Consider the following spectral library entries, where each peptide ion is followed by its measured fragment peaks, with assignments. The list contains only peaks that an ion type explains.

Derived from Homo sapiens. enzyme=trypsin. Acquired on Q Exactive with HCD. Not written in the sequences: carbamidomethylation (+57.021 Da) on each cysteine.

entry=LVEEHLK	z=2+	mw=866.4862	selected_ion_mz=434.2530
Peak m/z     abundance    assignment
--------------------------------------
110.072      255          Imm-H
129.103      356          y1-18
130.088      158          y1-17
147.113      367          y1
185.166      852          a2
213.162      159          b2
251.151      48           int HL
260.198      135          y2
377.714      51           y6(2+)
397.259      138          y3
509.239      154          int EEHL
526.300      137          y4
608.311      97           b5
637.337      216          y5-18
655.345      1000         y5
737.382      54           y6-17
754.417      479          y6
Confidence: 99%

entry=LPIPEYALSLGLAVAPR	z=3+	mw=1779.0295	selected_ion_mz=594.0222
Peak m/z     abundance    assignment
--------------------------------------
136.077      171          Imm-Y
175.120      213          y1
211.147      134          b2
255.147      254          y2-17
272.173      178          y2
343.212      251          y3
442.278      674          y4
513.316      1000         y5
626.402      155          y6
683.427      805          y7
784.431      356          b7
966.535      336          b9-18
984.561      172          b9
1154.664     161          b11
Confidence: 99%

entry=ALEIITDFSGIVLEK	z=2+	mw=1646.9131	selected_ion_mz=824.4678
Peak m/z     abundance    assignment
--------------------------------------
120.082      79           Imm-F
129.103      91           y1-18
147.114      74           y1
157.134      503          a2
185.130      728          b2
186.131      39           b2 M+1
197.130      64           int IT-18
199.182      46           int II-28
215.140      153          int IT
227.176      35           int II
243.135      201          int LE
258.147      86           y2-18
276.157      57           y2
314.173      945          b3
338.208      30           int LEI-18
356.220      113          int LEI
389.238      145          y3
399.262      140          a4
427.258      411          b4
470.296      43           y4-18
488.310      223          y4
540.344      41           b5
658.423      126          y6
745.454      202          y7
892.515      212          y8
1007.548     327          y9
1108.595     1000         y10
1203.664     33           y11-18
1221.681     647          y11
1334.761     158          y12
1463.811     56           y13
Confidence: 99%

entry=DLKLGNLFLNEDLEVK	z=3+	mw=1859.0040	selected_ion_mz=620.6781
Peak m/z     abundance    assignment
--------------------------------------
120.082      1000         Imm-F
129.103      284          y1-18
130.087      84           y1-17
147.114      100          y1
201.125      113          a2
229.120      103          b2
244.095      77           int NE
246.183      68           y2
624.332      77           b6-17
641.364      76           b6
732.381      90           y6
754.454      163          b7
816.463      67           y14(2+)
829.403      69           y7-17
846.422      233          y7
959.507      237          y8
Confidence: 99%